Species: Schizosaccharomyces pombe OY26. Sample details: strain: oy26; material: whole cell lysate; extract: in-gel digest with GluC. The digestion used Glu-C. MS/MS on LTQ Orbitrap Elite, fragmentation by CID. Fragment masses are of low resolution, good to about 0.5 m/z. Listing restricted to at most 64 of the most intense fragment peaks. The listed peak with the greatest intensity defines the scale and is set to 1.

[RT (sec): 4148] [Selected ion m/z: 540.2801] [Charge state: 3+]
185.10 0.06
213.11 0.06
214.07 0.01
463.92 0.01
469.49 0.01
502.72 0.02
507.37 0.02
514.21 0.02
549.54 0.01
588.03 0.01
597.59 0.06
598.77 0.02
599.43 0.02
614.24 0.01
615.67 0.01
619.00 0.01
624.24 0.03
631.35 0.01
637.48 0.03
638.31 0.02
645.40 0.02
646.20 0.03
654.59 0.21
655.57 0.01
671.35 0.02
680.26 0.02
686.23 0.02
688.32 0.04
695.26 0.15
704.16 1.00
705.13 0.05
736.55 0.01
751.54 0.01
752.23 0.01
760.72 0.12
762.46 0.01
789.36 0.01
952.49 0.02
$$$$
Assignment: VLVNIKYTGVC[Carbamidomethyl]HTD [0.99]
Molecular formula: C71H115N19O22S; Theoretical neutral mass: 1617.8185 Da; Mass error: -0.0 ppm; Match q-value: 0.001; Taxon: Schizosaccharomyces pombe; Precursor neutral mass: 1617.818 Da; Peptide ends: one end was not made by the enzyme; Residues the ladder does not order: I5-T8, G9-C11, H12-D14
Labelled peaks: a2 at 185.10 | b2 at 213.11 | y10^2+ at 597.59 | b11^2+ at 624.24 | y11-H2O^2+ at 645.40 | y11^2+ at 654.59 | y6 at 688.32 | y12-H2O^2+ or y12-NH3^2+ at 695.26 | y12^2+ at 704.16 | y13^2+ at 760.72